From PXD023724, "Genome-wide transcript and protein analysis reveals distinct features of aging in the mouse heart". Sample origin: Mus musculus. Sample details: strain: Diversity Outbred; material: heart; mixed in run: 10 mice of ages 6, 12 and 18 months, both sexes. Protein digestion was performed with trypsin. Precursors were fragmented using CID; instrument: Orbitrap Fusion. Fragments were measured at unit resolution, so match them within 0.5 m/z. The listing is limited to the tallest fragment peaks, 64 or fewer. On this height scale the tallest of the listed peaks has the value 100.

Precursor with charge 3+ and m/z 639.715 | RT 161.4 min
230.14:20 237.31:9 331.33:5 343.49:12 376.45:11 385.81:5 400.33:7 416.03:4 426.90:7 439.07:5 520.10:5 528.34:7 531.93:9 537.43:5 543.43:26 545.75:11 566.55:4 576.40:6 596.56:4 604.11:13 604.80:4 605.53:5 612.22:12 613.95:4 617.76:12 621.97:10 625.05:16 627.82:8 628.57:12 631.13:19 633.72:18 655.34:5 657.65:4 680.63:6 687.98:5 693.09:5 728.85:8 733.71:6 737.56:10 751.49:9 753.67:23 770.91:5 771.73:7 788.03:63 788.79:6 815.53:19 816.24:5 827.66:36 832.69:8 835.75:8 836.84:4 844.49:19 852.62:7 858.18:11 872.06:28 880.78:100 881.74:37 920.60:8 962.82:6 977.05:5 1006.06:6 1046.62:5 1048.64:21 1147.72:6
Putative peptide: [TMT6plex]-ITVPLVSEVQIAQLR with a sodium ion in place of a proton (+21.982 Da) (unlocalised), probability 90%
Species: Mus musculus | Measured neutral mass: 1916.123 Da
Interpreted peaks: b1 343.49, b3 543.43, b8²⁺ 545.75, y12²⁺ 687.98, y13²⁺ 737.56, b12²⁺ 751.49, b5 753.67, y14²⁺ 788.03, b13²⁺ 815.53, y7 827.66, b6 852.62, b14²⁺ 872.06, y9-NH3 1048.64